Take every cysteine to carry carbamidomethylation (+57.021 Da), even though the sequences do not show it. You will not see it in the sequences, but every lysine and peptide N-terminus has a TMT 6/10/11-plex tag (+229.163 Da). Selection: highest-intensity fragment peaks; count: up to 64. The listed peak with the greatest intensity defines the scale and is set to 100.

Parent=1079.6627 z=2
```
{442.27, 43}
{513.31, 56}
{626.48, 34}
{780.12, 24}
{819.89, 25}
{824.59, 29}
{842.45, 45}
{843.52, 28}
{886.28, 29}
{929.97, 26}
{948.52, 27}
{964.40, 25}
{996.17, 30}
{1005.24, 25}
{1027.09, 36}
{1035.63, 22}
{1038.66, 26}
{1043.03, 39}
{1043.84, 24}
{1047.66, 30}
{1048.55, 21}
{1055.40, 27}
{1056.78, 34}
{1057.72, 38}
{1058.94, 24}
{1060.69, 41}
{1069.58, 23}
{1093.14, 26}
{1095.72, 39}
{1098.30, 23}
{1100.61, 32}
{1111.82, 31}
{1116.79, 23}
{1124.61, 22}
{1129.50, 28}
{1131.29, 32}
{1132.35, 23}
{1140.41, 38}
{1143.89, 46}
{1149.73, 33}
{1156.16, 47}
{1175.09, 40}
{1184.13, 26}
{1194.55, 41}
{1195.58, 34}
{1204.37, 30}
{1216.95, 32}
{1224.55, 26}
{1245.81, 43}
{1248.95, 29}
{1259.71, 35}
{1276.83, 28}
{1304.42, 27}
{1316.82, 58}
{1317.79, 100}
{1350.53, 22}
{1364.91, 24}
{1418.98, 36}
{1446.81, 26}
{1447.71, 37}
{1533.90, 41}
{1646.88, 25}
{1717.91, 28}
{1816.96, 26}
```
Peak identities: y11 (1035.63); y14 +PAL (1316.82); b2 +LV (442.27); b3 +A (513.31); b4 +L (626.48); b6 +SE (842.45); b10 (1194.55); b6-H2O (824.59); b6 isotope (843.52); b10 isotope (1195.58)
Top hit: LVALSEPALALLGLGAPPAR
Confidence in the match: 90%
Other possibilities: n/a
Mods: only the fixed ones
Formula: C97[13C]4H173N24[15N]O26
From protein: Protein adenylyltransferase SelO, mitochondrial (SELENOO, Q9BVL4)
Neutral mass: 2157.311 Da
Order not shown by the fragments: L1-V2, S5-E6, P7-L9, L11-R20

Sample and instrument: The specimen is from Homo sapiens. Peptides were produced with trypsin as the protease. Note that the data were acquired on Orbitrap Fusion Lumos with CID fragmentation. Fragments were measured at unit resolution, so match them within 0.5 m/z.